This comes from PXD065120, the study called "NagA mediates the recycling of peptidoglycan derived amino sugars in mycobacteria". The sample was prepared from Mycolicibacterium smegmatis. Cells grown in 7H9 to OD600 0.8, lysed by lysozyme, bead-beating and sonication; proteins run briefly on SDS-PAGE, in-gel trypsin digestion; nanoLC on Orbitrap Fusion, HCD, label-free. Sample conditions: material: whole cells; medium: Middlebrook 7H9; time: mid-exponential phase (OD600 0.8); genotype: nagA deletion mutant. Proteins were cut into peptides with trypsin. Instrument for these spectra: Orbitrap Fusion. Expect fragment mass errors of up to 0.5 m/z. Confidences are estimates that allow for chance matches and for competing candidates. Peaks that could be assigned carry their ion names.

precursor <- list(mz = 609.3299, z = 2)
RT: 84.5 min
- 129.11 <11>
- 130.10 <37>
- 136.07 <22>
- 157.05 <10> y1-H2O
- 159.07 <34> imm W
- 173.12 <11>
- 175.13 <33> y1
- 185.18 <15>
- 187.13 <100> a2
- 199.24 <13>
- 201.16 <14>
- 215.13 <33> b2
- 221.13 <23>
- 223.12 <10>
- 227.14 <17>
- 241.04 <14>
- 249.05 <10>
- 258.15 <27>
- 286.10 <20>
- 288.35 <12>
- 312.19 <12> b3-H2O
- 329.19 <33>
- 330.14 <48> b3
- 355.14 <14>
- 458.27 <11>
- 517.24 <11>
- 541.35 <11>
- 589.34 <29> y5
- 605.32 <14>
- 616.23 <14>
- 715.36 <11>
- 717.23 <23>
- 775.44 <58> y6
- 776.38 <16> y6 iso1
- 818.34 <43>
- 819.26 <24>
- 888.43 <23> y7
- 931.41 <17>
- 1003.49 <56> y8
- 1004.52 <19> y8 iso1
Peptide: TLDIWAETLR - 99%
Calculated monoisotopic mass: 1216.6452 Da
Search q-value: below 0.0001
Measured neutral mass: 1216.645 Da